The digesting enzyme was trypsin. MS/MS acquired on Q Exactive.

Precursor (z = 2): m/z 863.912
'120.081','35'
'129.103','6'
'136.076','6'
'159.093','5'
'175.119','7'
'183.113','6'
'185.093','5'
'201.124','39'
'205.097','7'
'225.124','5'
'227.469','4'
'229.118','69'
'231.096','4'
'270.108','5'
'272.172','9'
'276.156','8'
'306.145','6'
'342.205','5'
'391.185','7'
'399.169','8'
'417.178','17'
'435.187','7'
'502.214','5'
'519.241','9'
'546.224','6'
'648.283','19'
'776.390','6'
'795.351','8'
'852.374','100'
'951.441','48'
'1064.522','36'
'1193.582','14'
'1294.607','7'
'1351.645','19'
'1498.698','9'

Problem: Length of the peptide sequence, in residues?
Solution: Peptide length = 15 residues.

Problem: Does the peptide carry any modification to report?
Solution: Negative.

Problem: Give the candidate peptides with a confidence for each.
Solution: VEFGTELVGFEQDEK, probability 99%

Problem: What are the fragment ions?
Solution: 120.081 -> Imm-F, 129.103 -> y1-H2O, 201.124 -> a2, 205.097 -> internal FG, 229.118 -> b2, 231.096 -> internal TE, 276.156 -> y2, 306.145 -> internal FGT, 342.205 -> internal ELV, 391.185 -> y3, 435.187 -> internal EFGT, 502.214 -> y4-NH3, 519.241 -> y4, 648.283 -> y5, 776.390 -> b7, 795.351 -> y6, 852.374 -> y7, 951.441 -> y8, 1064.522 -> y9, 1193.582 -> y10, 1294.607 -> y11, 1351.645 -> y12, 1498.698 -> y13

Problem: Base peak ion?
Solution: The ion y7 accounts for m/z 852.374: the last 7 residues (GFEQDEK), charge 1+.

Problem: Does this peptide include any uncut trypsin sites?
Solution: Zero missed sites.

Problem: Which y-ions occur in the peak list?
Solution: y2, y3, y4, y5, y6, y7, y8, y9, y10, y11, y12 and y13.

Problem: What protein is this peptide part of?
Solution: Monooxygenase, FAD-binding protein (Pden_3048, A1B6I5), residues 129 to 143.